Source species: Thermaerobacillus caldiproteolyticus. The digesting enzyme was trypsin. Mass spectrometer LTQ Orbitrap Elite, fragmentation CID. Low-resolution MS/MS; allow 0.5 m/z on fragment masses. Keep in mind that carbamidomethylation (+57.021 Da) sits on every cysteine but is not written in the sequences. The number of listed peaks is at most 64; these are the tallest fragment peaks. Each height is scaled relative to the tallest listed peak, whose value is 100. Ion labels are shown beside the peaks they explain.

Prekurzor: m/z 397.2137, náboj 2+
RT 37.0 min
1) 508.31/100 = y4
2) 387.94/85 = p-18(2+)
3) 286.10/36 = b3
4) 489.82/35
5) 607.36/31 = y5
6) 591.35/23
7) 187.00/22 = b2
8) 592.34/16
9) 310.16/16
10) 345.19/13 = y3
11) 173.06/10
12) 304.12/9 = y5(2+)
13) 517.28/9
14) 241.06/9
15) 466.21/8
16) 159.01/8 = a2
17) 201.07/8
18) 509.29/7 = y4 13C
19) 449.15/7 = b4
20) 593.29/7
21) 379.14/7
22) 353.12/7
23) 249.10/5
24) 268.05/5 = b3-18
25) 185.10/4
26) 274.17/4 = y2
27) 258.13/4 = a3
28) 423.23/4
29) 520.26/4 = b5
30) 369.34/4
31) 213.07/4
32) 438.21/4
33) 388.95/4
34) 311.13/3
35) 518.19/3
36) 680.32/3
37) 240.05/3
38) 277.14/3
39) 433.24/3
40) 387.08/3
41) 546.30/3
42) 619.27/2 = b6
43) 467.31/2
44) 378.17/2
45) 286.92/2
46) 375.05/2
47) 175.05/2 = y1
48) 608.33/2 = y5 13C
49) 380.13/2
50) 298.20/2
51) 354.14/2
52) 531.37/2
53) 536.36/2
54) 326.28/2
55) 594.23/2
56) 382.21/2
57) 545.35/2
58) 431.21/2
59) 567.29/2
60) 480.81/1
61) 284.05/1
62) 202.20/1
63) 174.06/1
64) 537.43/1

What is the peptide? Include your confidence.
DAVYAVR (confidence 98%)